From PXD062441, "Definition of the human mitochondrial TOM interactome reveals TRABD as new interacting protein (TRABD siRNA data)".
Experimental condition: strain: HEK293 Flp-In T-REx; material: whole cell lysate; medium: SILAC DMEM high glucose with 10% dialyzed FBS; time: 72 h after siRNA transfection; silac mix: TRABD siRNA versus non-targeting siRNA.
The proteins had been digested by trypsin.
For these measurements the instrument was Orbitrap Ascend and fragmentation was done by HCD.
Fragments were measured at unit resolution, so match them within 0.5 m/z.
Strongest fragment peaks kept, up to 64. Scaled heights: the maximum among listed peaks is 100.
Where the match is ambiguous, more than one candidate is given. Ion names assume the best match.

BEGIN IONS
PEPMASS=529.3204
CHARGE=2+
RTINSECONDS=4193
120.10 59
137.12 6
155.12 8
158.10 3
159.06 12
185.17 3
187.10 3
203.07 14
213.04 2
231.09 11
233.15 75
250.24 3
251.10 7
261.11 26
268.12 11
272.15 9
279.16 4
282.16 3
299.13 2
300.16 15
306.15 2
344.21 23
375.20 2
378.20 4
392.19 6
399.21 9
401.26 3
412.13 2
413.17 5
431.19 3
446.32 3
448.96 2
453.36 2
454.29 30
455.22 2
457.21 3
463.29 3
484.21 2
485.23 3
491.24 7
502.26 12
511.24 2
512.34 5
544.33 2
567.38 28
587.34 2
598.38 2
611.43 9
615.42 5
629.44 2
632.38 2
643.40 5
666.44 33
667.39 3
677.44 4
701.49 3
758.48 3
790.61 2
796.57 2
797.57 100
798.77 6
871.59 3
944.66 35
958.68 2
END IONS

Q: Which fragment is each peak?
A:
m/z 155.12: y1 +K(+8.01)
m/z 268.12: y2 +L
m/z 454.29: y3 +W
m/z 567.38: y4 +L
m/z 666.44: y5 +V
m/z 797.57: y6 +M
m/z 399.21: y6++
m/z 944.66: y7 +F
m/z 261.11: b2 +LF
m/z 392.19: b3 +M
m/z 491.24: b4 +V
m/z 137.12: y1-H2O
m/z 250.24: y2-H2O
m/z 251.10: y2-NH3
m/z 233.15: a2
m/z 463.29: a4
m/z 120.10: imm(F)
m/z 159.06: imm(W)
m/z 455.22: y3 13C
m/z 667.39: y5 13C

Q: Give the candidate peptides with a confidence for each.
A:
#1 LFMVLWLK(+8.01) | 99%

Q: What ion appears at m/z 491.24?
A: The ion at m/z 491.24 is b4, corresponding to the first 4 residues (LFMV), charge 1+.

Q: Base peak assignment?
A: m/z 797.57 represents y6, namely the last 6 residues (MVLWLK), charge 1+.

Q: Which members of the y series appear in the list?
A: y1, y2, y3, y4, y5, y6 and y7.

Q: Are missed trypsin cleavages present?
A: Zero missed sites.